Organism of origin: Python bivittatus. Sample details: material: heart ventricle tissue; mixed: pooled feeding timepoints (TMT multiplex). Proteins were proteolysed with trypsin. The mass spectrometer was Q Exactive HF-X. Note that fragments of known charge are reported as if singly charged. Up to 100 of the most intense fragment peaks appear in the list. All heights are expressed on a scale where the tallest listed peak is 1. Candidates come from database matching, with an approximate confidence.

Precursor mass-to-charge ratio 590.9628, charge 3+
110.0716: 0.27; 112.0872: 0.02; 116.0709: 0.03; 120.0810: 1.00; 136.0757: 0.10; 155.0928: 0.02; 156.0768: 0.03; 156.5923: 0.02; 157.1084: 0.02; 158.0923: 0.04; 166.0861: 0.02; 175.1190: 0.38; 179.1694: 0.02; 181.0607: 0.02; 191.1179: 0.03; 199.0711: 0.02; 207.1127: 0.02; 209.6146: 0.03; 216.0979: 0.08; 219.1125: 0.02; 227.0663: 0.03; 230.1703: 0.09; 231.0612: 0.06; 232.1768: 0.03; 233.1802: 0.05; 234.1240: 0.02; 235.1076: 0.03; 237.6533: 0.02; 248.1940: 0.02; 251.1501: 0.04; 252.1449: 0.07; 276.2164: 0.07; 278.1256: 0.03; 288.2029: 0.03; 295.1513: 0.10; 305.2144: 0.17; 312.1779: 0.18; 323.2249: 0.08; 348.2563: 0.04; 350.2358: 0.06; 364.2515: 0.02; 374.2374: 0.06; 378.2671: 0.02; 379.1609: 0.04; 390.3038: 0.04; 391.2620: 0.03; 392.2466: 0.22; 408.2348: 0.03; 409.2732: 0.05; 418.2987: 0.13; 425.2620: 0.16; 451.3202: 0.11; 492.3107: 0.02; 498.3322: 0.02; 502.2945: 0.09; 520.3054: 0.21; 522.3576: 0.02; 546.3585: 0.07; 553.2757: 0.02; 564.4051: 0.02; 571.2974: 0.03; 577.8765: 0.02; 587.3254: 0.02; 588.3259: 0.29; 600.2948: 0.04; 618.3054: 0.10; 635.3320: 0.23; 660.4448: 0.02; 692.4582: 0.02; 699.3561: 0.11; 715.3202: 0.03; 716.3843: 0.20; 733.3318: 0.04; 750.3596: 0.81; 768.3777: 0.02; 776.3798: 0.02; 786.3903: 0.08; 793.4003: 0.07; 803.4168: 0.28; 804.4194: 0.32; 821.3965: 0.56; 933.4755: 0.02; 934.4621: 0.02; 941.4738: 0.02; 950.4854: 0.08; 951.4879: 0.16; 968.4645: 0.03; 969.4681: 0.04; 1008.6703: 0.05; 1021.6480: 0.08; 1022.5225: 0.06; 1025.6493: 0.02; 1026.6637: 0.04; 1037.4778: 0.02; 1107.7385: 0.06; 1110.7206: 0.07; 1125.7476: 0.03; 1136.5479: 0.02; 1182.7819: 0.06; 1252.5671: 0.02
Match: (tmtpro)-SQDDAFSQYLHR - 99%
Formula: C71[13C]7H116N20[15N]2O25 | Monoisotopic mass: 1769.8658 Da | Mass error: +0.5 ppm | Intensity explained: 71% | Cleavages seen: 11 of 11 | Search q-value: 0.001 | Source protein: Carnitine O-palmitoyltransferase 2, mitochondrial (CPT2, A0A9F2N695) | Location: 31-42 | Species: Python bivittatus
Peak labels: 175.1190 is y1, 312.1779 is y2, 156.5923 is y2(2+), 425.2620 is y3, 588.3259 is y4, 716.3843 is y5, 803.4168 is y6, 950.4854 is y7, 1136.5479 is y9, 392.2466 is b1, 520.3054 is b2, 635.3320 is b3, 750.3596 is b4, 821.3965 is b5, 968.4645 is b6, 157.1084 is y1-H2O, 158.0923 is y1-NH3, 295.1513 is y2-NH3, 408.2348 is y3-NH3, 571.2974 is y4-NH3, 699.3561 is y5-NH3, 786.3903 is y6-NH3, 502.2945 is b2-H2O, 618.3054 is b3-NH3, 733.3318 is b4-NH3, 1037.4778 is b7-H2O, 364.2515 is a1, 492.3107 is a2, 793.4003 is a5, 191.1179 is int AF-CO, 207.1127 is int FS-CO, 216.0979 is int SQ, 219.1125 is int AF, 231.0612 is int DD, 235.1076 is int FS, 251.1501 is int LH, 379.1609 is int SQY, 110.0716 is Imm-H, 112.0872 is Imm-R-NH3, 120.0810 is Imm-F, 136.0757 is Imm-Y, 305.2144 is cleaved tag, 969.4681 is b6 iso1